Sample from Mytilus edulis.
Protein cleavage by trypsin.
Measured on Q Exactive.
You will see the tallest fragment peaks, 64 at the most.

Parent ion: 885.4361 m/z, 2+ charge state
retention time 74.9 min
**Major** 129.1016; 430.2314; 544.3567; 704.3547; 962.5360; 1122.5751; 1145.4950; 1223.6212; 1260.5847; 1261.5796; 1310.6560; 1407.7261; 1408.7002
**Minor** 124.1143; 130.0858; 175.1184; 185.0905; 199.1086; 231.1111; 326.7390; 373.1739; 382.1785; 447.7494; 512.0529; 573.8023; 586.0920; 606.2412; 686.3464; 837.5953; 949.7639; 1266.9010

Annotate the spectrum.
y1 +R 175.1184
y4 +QLK 544.3567
y8 962.5360
y9 +C[+57.0215] 1122.5751
y10 +T 1223.6212
y11 +S 1310.6560
y12 +P 1407.7261
y12 2+ 704.3547
b2-H2O 231.1111
int(PS) 185.0905

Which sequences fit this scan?
FTNPSTC[+57.0215]GFVDQLKR
Chance of being right: 99%

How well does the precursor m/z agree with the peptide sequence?
The theoretical m/z is 885.4356, which gives an error of +0.6 ppm.

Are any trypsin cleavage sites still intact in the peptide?
1: after K14.

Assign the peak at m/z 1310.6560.
The ion y11 gives the peak at m/z 1310.6560; it corresponds to the last 11 residues (STCGFVDQLKR), charge 1+.